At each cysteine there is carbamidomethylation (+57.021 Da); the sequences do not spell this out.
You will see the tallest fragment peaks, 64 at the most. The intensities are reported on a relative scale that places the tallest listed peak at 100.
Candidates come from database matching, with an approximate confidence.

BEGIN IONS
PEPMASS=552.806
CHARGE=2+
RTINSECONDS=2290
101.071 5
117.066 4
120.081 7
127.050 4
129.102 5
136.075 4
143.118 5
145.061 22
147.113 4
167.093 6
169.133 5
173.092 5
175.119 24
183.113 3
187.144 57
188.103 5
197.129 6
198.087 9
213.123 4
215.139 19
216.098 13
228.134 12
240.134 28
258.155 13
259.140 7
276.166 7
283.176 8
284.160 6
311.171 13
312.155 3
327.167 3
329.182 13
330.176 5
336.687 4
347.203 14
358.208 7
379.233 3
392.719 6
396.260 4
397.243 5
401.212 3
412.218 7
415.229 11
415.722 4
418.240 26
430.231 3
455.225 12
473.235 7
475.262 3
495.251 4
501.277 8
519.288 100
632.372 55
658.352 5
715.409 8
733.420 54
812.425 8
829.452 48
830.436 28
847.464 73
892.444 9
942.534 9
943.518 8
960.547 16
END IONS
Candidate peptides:
1. [Carbamyl]-TLNTITAATR (99%)
Calculated mass: 1103.5935 Da | Share of listed intensity explained: 80% | Bonds covered: 9 of 9 | Precursor neutral mass: 1103.597 Da | Order not shown by the fragments: none
Marked peaks: 175.119 y1; 276.166 y2; 347.203 y3; 418.240 y4; 519.288 y5; 632.372 y6; 733.420 y7; 847.464 y8; 960.547 y9; 145.061 b1; 473.235 b4; 258.155 y2-H2O; 259.140 y2-NH3; 330.176 y3-NH3; 401.212 y4-NH3; 501.277 y5-H2O; 715.409 y7-H2O; 358.208 y7-H2O^2; 830.436 y8-NH3; 415.229 y8-H2O^2; 415.722 y8-NH3^2; 942.534 y9-H2O; 943.518 y9-NH3; 240.134 b2-H2O; 455.225 b4-H2O; 117.066 a1; 173.092 int TA; 187.144 int TI-CO; 188.103 int NT-CO; 197.129 int TI-H2O; 198.087 int NT-H2O; 215.139 int TI; 216.098 int NT; 228.134 int LN; 311.171 int LNT-H2O; 329.182 int LNT; 430.231 int NTIT

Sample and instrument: Taxonomy: Homo sapiens. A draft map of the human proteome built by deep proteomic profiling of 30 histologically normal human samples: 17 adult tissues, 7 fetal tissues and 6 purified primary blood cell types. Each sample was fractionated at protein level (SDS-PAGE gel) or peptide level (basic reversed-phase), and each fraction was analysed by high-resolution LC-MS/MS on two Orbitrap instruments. Sample conditions: clinical group: histologically normal; time: adult; material: heart; extract: basic reversed-phase peptide fractionation; method: basic reversed-phase fractionation, LTQ Orbitrap Velos; fraction: 05. Frag. method: HCD.